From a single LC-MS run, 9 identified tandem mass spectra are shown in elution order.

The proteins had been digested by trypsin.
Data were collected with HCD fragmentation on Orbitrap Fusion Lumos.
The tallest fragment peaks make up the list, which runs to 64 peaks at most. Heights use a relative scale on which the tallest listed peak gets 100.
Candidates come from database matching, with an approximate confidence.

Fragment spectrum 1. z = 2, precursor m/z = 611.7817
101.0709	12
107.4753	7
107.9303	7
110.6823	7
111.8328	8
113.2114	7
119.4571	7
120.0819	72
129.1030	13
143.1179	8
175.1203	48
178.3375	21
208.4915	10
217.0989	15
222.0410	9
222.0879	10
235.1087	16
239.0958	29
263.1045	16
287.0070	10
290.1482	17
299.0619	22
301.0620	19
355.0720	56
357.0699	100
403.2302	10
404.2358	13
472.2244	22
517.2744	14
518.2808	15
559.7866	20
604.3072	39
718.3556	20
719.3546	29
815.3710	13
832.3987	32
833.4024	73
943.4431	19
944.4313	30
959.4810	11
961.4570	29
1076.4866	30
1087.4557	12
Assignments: y1 (175.1203) | y2 (290.1482) | y3 (403.2302) | y4 (517.2744) | y5 (604.3072) | y6 (718.3556) | y7 (832.3987) | b2 (263.1045) | y7-NH3 (815.3710) | y8-NH3 (943.4431) | y8-NH3²⁺ (472.2244) | a2 (235.1087) | imm. Q (101.0709) | imm. F (120.0819)
Ranked matches:
* FDQNNSNIDR [0.99]
Precursor mass error: +9.3 ppm
Cleavages seen: 8 of 9

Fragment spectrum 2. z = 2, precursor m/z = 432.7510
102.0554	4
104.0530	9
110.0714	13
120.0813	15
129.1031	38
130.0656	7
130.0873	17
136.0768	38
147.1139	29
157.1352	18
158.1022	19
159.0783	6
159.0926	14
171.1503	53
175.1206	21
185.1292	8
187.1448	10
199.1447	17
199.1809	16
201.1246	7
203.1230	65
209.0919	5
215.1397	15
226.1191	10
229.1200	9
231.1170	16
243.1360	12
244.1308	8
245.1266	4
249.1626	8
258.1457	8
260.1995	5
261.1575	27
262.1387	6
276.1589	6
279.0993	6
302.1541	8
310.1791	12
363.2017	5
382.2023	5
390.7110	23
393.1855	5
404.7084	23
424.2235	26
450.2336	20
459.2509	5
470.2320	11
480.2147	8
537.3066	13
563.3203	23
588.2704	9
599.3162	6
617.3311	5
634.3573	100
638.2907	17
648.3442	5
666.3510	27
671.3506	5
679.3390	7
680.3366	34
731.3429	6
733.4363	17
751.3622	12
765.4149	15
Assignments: y1 (147.1139) | y2 (261.1575) | y3 (424.2235) | y4 (537.3066) | y5 (666.3510) | y6 (765.4149) | b2 (199.1447) | y1-H2O (129.1031) | y1-NH3 (130.0873) | y2-NH3 (244.1308) | y5-H2O (648.3442) | b3-H2O (310.1791) | a2 (171.1503) | imm. E (102.0554) | imm. Y (136.0768)
Ranked matches:
* VVELYNK [0.90]
Precursor mass error: +14.1 ppm
Cleavages seen: 6 of 6

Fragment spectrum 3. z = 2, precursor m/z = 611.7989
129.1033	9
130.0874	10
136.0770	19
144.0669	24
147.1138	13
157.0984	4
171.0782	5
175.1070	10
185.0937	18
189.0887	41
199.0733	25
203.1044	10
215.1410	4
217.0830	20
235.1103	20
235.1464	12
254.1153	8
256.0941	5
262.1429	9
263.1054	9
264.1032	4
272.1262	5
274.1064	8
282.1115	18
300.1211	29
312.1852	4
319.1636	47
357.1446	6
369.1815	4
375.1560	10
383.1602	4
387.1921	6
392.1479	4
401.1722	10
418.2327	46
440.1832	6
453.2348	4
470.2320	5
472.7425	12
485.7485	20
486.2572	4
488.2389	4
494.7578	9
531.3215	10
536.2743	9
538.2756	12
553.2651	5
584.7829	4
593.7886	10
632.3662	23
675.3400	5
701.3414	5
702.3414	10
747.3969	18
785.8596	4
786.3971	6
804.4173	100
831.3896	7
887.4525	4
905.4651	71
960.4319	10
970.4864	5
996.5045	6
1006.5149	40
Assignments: y1 (147.1138) | y2 (262.1429) | y3 (319.1636) | y4 (418.2327) | y5 (531.3215) | y6 (632.3662) | y7 (747.3969) | y8 (804.4173) | y9 (905.4651) | y9²⁺ (453.2348) | y10 (1006.5149) | b2 (217.0830) | y1-H2O (129.1033) | y1-NH3 (130.0874) | y9-H2O (887.4525) | y10-H2O²⁺ (494.7578) | b2-H2O (199.0733) | b3-H2O (300.1211) | b4-H2O (401.1722) | a2 (189.0887) | internal-VG (157.0984) | internal-TT-H2O (185.0937) | internal-TT (203.1044) | internal-TI (215.1410) | internal-TGD-H2O (256.0941) | internal-VGD (272.1262) | internal-TGD (274.1064) | internal-TTGD (375.1560) | internal-GDTI (387.1921)
Ranked matches:
* DTTTGDTIVGDK [0.99]
Precursor mass error: +8.8 ppm
Cleavages seen: 10 of 11

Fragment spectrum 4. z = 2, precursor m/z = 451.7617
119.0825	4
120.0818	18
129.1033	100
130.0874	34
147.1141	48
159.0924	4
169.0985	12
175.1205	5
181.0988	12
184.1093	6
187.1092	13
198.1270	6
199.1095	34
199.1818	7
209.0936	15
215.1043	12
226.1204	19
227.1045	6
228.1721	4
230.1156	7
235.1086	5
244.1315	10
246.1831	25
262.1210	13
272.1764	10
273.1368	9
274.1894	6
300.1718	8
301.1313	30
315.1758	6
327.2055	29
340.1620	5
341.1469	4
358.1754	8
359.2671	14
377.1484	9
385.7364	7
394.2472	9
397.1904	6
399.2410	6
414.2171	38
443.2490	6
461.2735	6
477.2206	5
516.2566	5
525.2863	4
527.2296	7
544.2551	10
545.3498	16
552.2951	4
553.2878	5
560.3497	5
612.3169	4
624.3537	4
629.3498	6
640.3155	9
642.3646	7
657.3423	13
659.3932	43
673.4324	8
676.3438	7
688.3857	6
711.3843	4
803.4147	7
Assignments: y1 (147.1141) | y2 (246.1831) | y3 (359.2671) | y4 (545.3498) | y5 (659.3932) | y6²⁺ (394.2472) | b2 (244.1315) | b3 (358.1754) | b4 (544.2551) | b5 (657.3423) | y1-H2O (129.1033) | y1-NH3 (130.0874) | y2-H2O (228.1721) | y5-NH3 (642.3646) | y6-NH3²⁺ (385.7364) | b2-H2O (226.1204) | b2-NH3 (227.1045) | b3-H2O (340.1620) | b3-NH3 (341.1469) | b4-NH3 (527.2296) | b5-NH3 (640.3155) | a5 (629.3498) | prec-NH3²⁺ (443.2490) | internal-WLV (399.2410) | internal-NWL (414.2171) | imm. W (159.0924)
Ranked matches:
* DKNWLVK [0.99]
Precursor mass error: +7.4 ppm
Cleavages seen: 6 of 6

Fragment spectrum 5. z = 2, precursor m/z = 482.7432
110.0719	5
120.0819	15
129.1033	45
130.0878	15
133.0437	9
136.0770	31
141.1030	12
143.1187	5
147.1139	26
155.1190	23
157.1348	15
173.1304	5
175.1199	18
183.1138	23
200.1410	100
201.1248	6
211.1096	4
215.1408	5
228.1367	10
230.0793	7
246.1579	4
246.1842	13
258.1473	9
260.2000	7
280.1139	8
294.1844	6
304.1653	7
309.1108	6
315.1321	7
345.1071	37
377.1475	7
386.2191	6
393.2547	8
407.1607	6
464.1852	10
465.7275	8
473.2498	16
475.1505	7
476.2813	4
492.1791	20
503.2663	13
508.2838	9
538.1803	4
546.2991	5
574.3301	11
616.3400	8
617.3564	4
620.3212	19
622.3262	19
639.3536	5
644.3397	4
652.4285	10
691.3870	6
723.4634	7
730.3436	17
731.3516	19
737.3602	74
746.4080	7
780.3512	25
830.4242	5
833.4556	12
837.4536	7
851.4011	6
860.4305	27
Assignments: y1 (147.1139) | y2 (246.1842) | y3 (393.2547) | y4 (508.2838) | y5 (622.3262) | y6 (737.3602) | b2 (228.1367) | y1-H2O (129.1033) | y1-NH3 (130.0878) | b2-NH3 (211.1096) | a2 (200.1410) | internal-DND (345.1071) | internal-NDF (377.1475) | internal-DNDF (492.1791) | imm. F (120.0819)
Ranked matches:
* NIDNDFVK [0.99]
Precursor mass error: +5.9 ppm
Cleavages seen: 6 of 7

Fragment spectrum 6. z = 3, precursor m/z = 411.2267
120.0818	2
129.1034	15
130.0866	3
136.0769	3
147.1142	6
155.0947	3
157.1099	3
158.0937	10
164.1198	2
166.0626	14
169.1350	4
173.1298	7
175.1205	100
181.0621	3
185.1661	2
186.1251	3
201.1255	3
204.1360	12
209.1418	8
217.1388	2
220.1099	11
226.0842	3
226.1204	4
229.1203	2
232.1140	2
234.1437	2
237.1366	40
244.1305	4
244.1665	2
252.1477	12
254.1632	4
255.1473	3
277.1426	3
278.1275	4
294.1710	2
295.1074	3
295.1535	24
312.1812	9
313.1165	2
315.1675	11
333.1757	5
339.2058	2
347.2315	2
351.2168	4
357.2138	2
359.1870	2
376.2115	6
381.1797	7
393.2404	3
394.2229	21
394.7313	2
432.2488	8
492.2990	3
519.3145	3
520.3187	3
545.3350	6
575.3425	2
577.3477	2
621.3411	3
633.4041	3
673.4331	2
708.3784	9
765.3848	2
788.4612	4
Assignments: y1 (147.1142) | y2 (204.1360) | y3 (333.1757) | y4 (432.2488) | y5 (545.3350) | y6 (673.4331) | y7 (788.4612) | y7²⁺ (394.7313) | y1-H2O (129.1034) | y1-NH3 (130.0866) | y2-H2O (186.1251) | y3-H2O (315.1675) | b2-H2O (226.0842) | b3-H2O (313.1165)
Ranked matches:
* ENSLDKLVEGK [0.90]
Precursor mass error: +10.3 ppm
Cleavages seen: 7 of 10

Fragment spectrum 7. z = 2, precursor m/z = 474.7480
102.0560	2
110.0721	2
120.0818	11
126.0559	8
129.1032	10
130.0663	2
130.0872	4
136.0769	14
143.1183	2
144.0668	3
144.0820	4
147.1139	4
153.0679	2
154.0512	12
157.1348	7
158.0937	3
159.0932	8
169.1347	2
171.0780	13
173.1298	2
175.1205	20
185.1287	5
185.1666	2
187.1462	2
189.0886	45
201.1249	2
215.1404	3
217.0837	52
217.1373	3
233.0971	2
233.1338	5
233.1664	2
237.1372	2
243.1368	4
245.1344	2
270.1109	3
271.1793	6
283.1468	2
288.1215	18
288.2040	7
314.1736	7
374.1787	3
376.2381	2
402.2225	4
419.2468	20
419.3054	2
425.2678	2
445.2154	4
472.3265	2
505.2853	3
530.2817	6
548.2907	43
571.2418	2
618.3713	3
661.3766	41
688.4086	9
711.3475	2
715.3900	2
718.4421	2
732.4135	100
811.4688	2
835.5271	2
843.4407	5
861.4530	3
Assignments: y1 (175.1205) | y2 (288.2040) | y3 (419.2468) | y4 (548.2907) | y5 (661.3766) | y6 (732.4135) | y7 (861.4530) | b2 (217.0837) | b3 (288.1215) | y1-NH3 (158.0937) | y2-NH3 (271.1793) | y3-NH3 (402.2225) | y4-H2O (530.2817) | y6-NH3 (715.3900) | y7-H2O (843.4407) | b3-H2O (270.1109) | a2 (189.0886) | internal-AL-CO (157.1348) | internal-AL (185.1287) | internal-LE-CO (215.1404) | internal-MI-CO (217.1373) | internal-LE (243.1368) | internal-MI (245.1344) | internal-EAL (314.1736) | internal-LEM (374.1787) | internal-ALEM (445.2154) | imm. E (102.0560)
Ranked matches:
* SEALEMIR [0.99]
Precursor mass error: +7.2 ppm
Cleavages seen: 7 of 7

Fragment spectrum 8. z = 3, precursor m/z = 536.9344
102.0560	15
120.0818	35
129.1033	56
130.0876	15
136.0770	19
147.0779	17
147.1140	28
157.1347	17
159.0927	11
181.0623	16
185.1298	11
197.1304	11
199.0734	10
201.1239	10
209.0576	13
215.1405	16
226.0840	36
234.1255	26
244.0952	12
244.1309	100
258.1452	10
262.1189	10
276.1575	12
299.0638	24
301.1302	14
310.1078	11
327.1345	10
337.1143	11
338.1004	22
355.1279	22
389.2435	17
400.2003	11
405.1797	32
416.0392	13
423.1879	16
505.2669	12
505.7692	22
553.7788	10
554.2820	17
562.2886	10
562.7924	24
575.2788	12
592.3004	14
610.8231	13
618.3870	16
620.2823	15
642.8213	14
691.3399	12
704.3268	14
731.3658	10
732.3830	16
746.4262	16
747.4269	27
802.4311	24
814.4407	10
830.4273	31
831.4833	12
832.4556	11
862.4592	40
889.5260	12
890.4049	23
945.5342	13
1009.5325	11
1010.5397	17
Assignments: y1 (147.1140) | y2 (276.1575) | y3 (389.2435) | y5 (618.3870) | y6 (747.4269) | y7 (862.4592) | y8 (1009.5325) | y8²⁺ (505.2669) | y9²⁺ (562.2886) | b2 (244.0952) | y1-H2O (129.1033) | y1-NH3 (130.0876) | y2-H2O (258.1452) | y9-NH3²⁺ (553.7788) | y12-H2O²⁺ (731.3658) | b2-H2O (226.0840) | b3-H2O (355.1279) | a1 (102.0560) | imm. F (120.0818)
Ranked matches:
* ENELNFDETKLEK [0.99]
Precursor mass error: +8.4 ppm
Cleavages seen: 9 of 12

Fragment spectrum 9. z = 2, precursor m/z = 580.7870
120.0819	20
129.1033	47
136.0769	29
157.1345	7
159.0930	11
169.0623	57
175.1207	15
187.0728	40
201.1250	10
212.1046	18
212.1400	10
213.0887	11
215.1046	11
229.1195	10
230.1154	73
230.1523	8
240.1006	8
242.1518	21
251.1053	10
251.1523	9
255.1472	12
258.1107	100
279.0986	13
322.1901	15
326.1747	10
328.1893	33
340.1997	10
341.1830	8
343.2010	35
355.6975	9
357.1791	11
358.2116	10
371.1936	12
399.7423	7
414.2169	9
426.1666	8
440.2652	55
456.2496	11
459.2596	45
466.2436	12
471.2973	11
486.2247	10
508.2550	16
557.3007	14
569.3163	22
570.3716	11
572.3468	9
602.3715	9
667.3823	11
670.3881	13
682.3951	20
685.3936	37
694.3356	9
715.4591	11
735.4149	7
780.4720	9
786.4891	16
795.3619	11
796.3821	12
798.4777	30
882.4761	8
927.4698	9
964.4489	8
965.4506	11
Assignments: y4 (459.2596) | y5 (572.3468) | y6 (735.4149) | y7 (882.4761) | b2 (279.0986) | b3 (426.1666) | y1-H2O (129.1033) | a2 (251.1053) | imm. F (120.0819) | imm. Y (136.0769)
Ranked matches:
* YDFYIPSQK [0.90]
Precursor mass error: +3.8 ppm
Cleavages seen: 4 of 8